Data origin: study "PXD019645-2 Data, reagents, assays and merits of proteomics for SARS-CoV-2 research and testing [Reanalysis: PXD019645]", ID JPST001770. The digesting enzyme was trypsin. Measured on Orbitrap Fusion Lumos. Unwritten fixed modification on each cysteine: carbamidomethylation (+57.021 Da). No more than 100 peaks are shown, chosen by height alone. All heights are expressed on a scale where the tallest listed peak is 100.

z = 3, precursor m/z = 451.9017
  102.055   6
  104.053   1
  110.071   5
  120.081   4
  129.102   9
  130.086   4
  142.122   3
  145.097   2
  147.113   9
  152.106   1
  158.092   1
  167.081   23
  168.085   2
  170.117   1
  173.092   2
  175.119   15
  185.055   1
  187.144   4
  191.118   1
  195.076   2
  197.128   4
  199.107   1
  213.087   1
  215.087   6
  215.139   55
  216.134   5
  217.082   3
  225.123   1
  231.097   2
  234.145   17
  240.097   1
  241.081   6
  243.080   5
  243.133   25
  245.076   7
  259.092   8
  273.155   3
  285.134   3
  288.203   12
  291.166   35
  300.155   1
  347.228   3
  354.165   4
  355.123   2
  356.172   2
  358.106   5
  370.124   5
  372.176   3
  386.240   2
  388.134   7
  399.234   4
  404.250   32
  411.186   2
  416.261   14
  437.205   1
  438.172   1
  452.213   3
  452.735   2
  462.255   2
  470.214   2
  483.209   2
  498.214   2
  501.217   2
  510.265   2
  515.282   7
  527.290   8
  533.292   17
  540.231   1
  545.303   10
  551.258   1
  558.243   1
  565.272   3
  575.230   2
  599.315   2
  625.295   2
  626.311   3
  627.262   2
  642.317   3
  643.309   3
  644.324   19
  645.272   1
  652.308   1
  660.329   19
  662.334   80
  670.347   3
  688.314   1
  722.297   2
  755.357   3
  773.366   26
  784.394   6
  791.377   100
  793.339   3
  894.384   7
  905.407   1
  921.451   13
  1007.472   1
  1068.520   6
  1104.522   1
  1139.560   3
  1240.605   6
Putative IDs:
* ITAFHNAHDLSK 0.99
Modified residues: none; Formula: C60H92N18O18; Matched intensity: 22%; Bond coverage: 11 of 11; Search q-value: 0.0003; Order taken from the database: none
Ions assigned:
110.071 imm(H)
120.081 imm(F)
129.102 y1-H2O
130.086 y1-NH3
147.113 y1
187.144 a2
197.128 b2-H2O
215.139 b2
216.134 y2-H2O
234.145 y2
347.228 y3
356.172 int AFH
438.172 int NAHD
462.255 y4
470.214 int AFHN
599.315 y5
670.347 y6
784.394 y7
921.451 y8
1007.472 b9
1068.520 y9
1139.560 y10
1240.605 y11